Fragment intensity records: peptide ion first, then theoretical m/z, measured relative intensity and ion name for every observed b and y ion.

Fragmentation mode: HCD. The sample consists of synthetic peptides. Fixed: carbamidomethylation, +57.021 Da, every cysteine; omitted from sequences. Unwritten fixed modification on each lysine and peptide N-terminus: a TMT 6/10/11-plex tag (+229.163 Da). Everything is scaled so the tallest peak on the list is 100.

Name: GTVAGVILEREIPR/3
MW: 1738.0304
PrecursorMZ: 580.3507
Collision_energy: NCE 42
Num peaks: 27
175.119 44 y1
272.172 29 y2
287.192 8 b1
335.703 15 y5++
385.256 22 y3
388.239 19 b2
400.225 3 y6++
456.767 3 y7++
487.308 30 b3
513.309 2 y8++
514.298 17 y4
558.345 22 b4
562.843 1 y9++
591.354 3 y10++
613.377 18 b10++
615.366 100 b5
626.872 4 y11++
670.399 6 y5
676.406 3 y12++
677.898 16 b11++
714.435 45 b6
726.930 4 y13++
734.440 3 b12++
782.967 6 b13++
827.519 11 b7
912.526 3 y7
1025.610 2 y8

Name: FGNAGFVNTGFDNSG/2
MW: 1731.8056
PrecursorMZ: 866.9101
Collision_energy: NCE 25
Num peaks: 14
277.114 8 y3
392.141 8 y4
548.303 8 b3
619.340 13 b4
676.362 14 b5
697.279 12 y7
811.322 7 y8
823.430 57 b6
922.498 100 b7
1036.541 49 b8
1137.589 27 b9
1194.610 18 b10
1341.679 25 b11
1456.706 14 b12

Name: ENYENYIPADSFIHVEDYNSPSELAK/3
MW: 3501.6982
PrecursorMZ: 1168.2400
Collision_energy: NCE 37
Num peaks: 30
359.213 15 b1
376.276 45 y1
447.313 34 y2
473.256 14 b2
560.397 25 y3
636.319 13 b3
689.440 7 y4
765.362 25 b4
776.472 7 y5
859.433 8 y13++
873.524 59 y6
879.405 58 b5
960.556 24 y7
961.960 7 b14++
1042.468 85 b6
1074.599 16 y8
1076.015 2 b16++
1133.529 4 b17++
1155.552 100 b7
1174.584 2 y19++
1237.663 13 y9
1323.642 2 b9
1352.690 8 y10
1438.669 7 b10
1481.732 12 y11
1525.701 2 b11
1580.801 5 y12
1672.769 3 b12
1717.859 3 y13
1785.853 3 b13

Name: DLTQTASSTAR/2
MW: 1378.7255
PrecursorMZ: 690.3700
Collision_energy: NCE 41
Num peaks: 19
175.119 69 y1
246.156 12 y2
345.197 100 b1
347.204 7 y3
434.236 8 y4
458.281 33 b2
521.268 10 y5
559.329 37 b3
592.305 16 y6
687.387 45 b4
693.353 17 y7
788.435 28 b5
821.411 17 y8
859.472 21 b6
922.459 29 y9
946.504 14 b7
1033.536 5 b8
1035.543 54 y10
1134.584 3 b9

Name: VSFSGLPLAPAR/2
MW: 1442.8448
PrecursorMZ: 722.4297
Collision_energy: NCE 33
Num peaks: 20
175.119 50 y1
246.156 2 y2
329.239 100 b1
343.209 30 y3
414.246 13 y4
416.271 36 b2
563.339 20 b3
624.383 44 y6
650.371 15 b4
707.393 38 b5
737.467 6 y7
794.488 18 y8
820.477 77 b6
881.520 23 y9
917.529 3 b7
1028.589 19 y10
1030.613 15 b8
1101.651 28 b9
1115.621 69 y11
1269.740 8 b11